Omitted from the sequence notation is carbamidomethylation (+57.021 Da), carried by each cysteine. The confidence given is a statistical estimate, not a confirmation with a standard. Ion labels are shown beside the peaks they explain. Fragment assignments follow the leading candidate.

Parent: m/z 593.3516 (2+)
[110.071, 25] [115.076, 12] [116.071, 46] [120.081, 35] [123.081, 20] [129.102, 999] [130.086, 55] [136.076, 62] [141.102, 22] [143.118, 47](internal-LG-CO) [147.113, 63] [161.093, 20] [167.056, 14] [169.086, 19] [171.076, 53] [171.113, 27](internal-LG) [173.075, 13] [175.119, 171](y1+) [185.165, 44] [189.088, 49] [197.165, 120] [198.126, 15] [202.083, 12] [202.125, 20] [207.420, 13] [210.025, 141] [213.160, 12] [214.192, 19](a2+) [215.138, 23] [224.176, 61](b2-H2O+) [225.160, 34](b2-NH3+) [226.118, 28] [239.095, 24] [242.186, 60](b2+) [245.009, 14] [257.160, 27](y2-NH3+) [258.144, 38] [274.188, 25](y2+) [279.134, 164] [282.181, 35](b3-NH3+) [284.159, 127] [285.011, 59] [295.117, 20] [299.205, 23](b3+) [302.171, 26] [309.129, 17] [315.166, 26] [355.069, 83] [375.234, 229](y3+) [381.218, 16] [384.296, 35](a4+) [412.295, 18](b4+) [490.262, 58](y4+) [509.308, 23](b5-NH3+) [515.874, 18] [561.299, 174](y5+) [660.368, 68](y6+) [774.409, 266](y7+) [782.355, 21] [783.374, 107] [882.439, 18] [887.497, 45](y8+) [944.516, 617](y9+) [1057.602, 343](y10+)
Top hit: KLGLNVADTVR
Certainty: 99%
Mods: none
Elemental formula: C51H92N16O16
Calculated monoisotopic mass: 1184.6877 Da
Precursor error: +0.8 ppm
Explained intensity: 47%
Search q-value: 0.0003

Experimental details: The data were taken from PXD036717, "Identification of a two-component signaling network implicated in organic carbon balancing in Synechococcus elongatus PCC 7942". Sample origin: Synechococcus elongatus PCC 7942 = FACHB-805. The proteins had been digested by trypsin. Instrument of acquisition: Q Exactive. Fragment m/z values are singly charged equivalents where a charge could be assigned, and as recorded otherwise.